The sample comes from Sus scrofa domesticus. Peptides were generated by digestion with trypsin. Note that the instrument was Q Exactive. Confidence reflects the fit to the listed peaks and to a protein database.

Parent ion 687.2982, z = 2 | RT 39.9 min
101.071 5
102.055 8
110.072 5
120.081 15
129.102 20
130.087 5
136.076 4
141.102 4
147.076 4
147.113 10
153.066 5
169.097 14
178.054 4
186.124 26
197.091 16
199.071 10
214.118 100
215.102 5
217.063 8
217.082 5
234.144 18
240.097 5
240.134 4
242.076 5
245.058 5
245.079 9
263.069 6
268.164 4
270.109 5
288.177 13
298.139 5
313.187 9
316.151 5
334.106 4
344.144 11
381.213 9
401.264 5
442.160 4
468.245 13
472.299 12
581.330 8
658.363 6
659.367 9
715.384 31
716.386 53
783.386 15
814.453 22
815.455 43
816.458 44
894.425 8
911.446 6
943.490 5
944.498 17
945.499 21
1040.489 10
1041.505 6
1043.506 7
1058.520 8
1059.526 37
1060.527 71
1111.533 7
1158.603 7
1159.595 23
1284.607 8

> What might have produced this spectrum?
#1 M[Oxidation]N[Deamidated]AEQSDLSFSK (99%)

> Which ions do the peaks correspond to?
imm(Q) = 101.071; imm(E) = 102.055; imm(F) = 120.081; y1-H2O = 129.102; y1-NH3 = 130.087; y1 = 147.113; b2-CH4SO = 199.071; y2 = 234.144; b2-H2O = 245.058; b2 = 263.069; b3-CH4SO = 270.109; b3 = 334.106; y3 = 381.213; y4 = 468.245; y5 = 581.330; y7 = 783.386; y8-NH3 = 894.425; y8 = 911.446; y9 = 1040.489; y10 = 1111.533